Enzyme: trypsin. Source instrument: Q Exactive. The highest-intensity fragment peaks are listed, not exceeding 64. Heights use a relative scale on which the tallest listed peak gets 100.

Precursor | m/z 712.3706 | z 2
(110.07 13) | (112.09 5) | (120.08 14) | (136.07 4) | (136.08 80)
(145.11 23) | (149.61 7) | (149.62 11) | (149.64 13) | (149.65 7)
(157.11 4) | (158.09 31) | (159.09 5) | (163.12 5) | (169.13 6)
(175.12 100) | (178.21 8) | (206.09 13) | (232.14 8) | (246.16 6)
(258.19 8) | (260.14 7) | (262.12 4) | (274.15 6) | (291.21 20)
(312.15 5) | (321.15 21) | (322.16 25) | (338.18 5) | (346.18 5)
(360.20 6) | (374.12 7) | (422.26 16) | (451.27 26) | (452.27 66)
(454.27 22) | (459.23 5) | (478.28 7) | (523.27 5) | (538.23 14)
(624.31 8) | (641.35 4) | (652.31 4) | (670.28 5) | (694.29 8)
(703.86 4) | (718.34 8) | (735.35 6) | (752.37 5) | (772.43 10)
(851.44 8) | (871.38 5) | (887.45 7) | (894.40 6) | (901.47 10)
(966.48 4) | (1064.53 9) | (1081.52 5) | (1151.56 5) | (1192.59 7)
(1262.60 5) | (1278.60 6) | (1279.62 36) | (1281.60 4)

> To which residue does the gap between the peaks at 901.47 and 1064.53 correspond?
Delta = 163.06; match: tyrosine (Y) (residue mass 163.06).

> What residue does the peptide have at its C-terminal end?
R (arginine).

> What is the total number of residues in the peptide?
It contains 10 residues.

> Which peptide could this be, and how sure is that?
(itraq4)-SQYENQLLER
Estimated probability: 0.99
Competing matches: none

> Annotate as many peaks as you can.
y1 at 175.12; Y immonium at 136.08; y1-NH3 at 158.09; tag ion at 145.11; y6 at 772.43; y7 at 901.47; y8 at 1064.53; a4 at 624.31; b1 at 232.14; y9 at 1192.59; b6 at 894.40; b2 at 360.20; R-NH3 immonium at 112.09; b3 at 523.27; b4 at 652.31; y1-H2O at 157.11; precursor-NH3²⁺ at 703.86; y5-NH3 at 641.35

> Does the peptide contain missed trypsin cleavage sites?
It has none.